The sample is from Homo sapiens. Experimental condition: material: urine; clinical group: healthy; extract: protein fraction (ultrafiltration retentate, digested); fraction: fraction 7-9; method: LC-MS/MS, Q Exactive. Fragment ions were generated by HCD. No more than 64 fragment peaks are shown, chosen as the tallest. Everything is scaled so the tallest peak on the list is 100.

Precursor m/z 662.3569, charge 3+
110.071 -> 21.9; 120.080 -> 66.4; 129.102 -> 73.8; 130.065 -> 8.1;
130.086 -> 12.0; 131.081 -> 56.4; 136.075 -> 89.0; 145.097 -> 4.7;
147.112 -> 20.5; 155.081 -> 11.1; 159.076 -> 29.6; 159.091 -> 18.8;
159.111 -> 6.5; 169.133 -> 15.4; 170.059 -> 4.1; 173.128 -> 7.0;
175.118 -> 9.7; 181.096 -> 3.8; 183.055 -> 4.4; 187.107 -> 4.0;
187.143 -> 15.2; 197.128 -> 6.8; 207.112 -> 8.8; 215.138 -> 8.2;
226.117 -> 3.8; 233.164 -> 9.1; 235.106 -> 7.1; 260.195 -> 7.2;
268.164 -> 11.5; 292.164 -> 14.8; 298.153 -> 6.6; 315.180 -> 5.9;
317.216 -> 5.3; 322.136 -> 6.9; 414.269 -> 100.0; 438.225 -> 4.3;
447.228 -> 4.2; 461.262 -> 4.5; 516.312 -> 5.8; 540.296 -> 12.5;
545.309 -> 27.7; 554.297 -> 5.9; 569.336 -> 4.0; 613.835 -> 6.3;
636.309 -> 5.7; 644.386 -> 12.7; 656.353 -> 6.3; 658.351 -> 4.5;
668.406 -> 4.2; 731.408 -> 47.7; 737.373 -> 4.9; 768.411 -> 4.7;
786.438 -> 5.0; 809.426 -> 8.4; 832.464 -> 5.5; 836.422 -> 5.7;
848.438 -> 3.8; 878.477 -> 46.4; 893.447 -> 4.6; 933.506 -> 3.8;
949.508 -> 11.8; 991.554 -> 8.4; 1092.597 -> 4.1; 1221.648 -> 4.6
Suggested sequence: SAYKWKETLFSVMPGLK
Confidence in the match: 0.99
Mods: none
Chemical formula: C94H145N21O24S
Calculated monoisotopic mass: 1984.0492 Da
Intensity explained: 81%
Backbone bonds with an ion: 15 of 16
Protein's organism: Homo sapiens
Precursor neutral mass: 1984.049 Da
Residues the ladder does not order: S11-V12
Explained peaks: 147.112 [y1+] | 260.195 [y2+] | 317.216 [y3+] | 159.111 [y3++] | 414.269 [y4+] | 545.309 [y5+] | 731.408 [y7+] | 878.477 [y8+] | 991.554 [y9+] | 1092.597 [y10+] | 1221.648 [y11+] | 768.411 [y13++] | 832.464 [y14++] | 949.508 [y16++] | 159.076 [b2+] | 322.136 [b3+] | 636.309 [b5+] | 893.447 [b7+] | 447.228 [b7++] | 554.297 [b9++] | 129.102 [y1-H2O+] | 130.086 [y1-NH3+] | 438.225 [b7-H2O++] | 131.081 [a2+] | 656.353 [parent-H2O+++] | 155.081 [internal PG] | 187.107 [internal SV] | 187.143 [internal TL-CO] | 197.128 [internal TL-H2O] | 207.112 [internal AY-CO] | 215.138 [internal TL] | 235.106 [internal AY] | 268.164 [internal PGL] | 292.164 [internal YK] | 315.180 [internal KW] | 120.080 [immonium F] | 136.075 [immonium Y] | 159.091 [immonium W]